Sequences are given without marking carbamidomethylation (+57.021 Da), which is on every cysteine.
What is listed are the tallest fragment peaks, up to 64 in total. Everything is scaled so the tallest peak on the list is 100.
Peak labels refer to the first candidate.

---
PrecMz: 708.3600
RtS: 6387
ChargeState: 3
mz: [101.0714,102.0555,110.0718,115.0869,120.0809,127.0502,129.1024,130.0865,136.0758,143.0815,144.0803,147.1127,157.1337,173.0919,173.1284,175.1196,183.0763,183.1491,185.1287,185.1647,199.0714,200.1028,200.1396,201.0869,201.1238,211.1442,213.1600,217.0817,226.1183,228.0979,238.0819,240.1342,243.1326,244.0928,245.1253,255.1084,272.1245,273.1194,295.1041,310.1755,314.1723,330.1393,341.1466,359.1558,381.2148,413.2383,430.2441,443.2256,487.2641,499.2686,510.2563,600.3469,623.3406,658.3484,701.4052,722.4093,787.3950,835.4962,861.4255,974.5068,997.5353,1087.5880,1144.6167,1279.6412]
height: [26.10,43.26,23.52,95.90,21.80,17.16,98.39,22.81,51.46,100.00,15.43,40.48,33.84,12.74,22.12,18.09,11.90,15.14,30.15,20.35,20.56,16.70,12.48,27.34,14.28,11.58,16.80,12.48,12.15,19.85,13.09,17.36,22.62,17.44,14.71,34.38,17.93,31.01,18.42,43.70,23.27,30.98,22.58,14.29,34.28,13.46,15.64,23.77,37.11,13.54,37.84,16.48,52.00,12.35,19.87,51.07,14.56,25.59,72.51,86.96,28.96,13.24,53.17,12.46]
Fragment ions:
147.1127 y1
310.1755 y2
381.2148 y3
510.2563 y4
623.3406 y5
722.4093 y6
835.4962 y7
1279.6412 y11
143.0815 b2
272.1245 b3
359.1558 b4
129.1024 y1-H2O
130.0865 y1-NH3
341.1466 b4-H2O
115.0869 a2
314.1723 internal IEA
413.2383 internal VIEA
101.0714 Q immonium
102.0555 E immonium
136.0758 Y immonium
Putative IDs:
* AAESIDQKNDSQLVIEAYK with an M+1 precursor - 90%
PTMs: none; Formula: C91H148N24O34; Bond coverage: 11 of 18; Protein: Formin-binding protein 1 (FNBP1, Q96RU3); Protein's organism: Homo sapiens; Precursor neutral mass: 2122.058 Da (M+1 peak); Order not shown by the fragments: I5-K8, N9-Q12

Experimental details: This sample is of Homo sapiens origin. Sample details: material: peripheral blood mononuclear cells; treatment: untreated control; extract: nuclear proteins; method: Q Exactive LC-MS/MS. The proteins underwent trypsin digestion. How were the ions fragmented? By HCD.